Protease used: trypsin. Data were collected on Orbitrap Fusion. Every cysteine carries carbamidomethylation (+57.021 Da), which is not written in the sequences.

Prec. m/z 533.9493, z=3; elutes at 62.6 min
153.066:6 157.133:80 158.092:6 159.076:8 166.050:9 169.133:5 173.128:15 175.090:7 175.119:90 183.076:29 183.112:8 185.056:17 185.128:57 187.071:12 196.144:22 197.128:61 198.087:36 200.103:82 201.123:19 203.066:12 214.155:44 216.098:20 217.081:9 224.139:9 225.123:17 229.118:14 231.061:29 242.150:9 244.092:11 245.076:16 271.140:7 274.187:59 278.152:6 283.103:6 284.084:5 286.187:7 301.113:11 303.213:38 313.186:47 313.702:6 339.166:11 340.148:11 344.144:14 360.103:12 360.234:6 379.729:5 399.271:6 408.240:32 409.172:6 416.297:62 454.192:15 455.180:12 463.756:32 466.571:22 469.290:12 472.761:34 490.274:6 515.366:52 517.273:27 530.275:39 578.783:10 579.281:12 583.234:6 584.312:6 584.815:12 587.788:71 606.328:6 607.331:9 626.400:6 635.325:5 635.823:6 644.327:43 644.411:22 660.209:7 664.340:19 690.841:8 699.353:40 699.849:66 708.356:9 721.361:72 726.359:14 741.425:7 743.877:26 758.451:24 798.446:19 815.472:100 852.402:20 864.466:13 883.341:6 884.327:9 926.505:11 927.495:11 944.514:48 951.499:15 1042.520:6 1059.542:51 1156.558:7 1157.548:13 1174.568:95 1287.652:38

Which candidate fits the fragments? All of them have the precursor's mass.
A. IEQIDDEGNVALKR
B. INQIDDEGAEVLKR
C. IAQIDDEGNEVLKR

IAQIDDEGNEVLKR, candidate C.

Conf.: 0.99
Annotation: y7 815.472, y10 1174.568, y1 175.119, AQ internal 200.103, a2 157.133, y10^2 587.788, y12-NH3^2 699.849, y3 416.297, b2 185.128, y4 515.366, y9 1059.542, y8 944.514, b3 313.186, QI-CO internal 214.155, y11^2 644.327, y12-H2O^2 699.353, y9^2 530.275, y2 303.213, y11 1287.652, y8^2 472.761, y8-H2O^2 463.756, y7^2 408.240, DD internal 231.061, y13^2 743.877, y6 758.451, y5 644.411, ID-CO internal 201.123, y7-NH3 798.446, DE internal 245.076, IDD internal 344.144, ID internal 229.118, y10-NH3 1157.548, EG internal 187.071, y10-H2O^2 M+1 579.281, DD-CO internal 203.066, DDE internal 360.103, EGN internal 301.113, y8-H2O 926.505, y8-NH3 927.495, NE internal 244.092, y10-H2O^2 578.783, DE-CO internal 217.081, QI internal 242.150, y12^2 708.356, EG-CO internal 159.076, y6-NH3 741.425, y2-NH3 286.187, y10-H2O 1156.558, y9-NH3 1042.520, y5-H2O 626.400, y1-NH3 158.092, EGN-H2O internal 283.103, y3-NH3 399.271, y11-NH3^2 635.823, y5-H2O^2 313.702, y11-H2O^2 635.325, y6^2 379.729
Probable second peptide in the scan: GSAMGFGADVR (2+), giving b3 216.098, y2 274.187, y5 517.273, y6 664.340, y7 721.361, y8 852.402